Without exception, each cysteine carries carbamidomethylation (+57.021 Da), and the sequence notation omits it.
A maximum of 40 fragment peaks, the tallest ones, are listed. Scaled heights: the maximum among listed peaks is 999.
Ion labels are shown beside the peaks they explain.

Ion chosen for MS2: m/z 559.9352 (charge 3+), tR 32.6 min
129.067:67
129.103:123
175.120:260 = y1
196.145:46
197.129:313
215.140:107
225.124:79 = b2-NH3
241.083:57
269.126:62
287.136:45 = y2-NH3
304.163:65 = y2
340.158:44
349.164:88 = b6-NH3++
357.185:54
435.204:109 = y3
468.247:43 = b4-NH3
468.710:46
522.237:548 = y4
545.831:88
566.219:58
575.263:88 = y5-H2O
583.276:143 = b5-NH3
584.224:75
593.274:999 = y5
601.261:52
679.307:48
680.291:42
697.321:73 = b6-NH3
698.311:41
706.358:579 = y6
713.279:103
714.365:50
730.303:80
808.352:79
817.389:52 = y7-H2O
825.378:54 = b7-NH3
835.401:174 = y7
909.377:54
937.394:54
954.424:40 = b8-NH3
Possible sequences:
1. QIKDDNQEIASMER picked at isotope +1 [65%]
2. QIKDDN(+0.98)QEIASMER [15%]

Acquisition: Sample source (organism): Homo sapiens. The peptides result from digestion with trypsin. Dissociation method: HCD.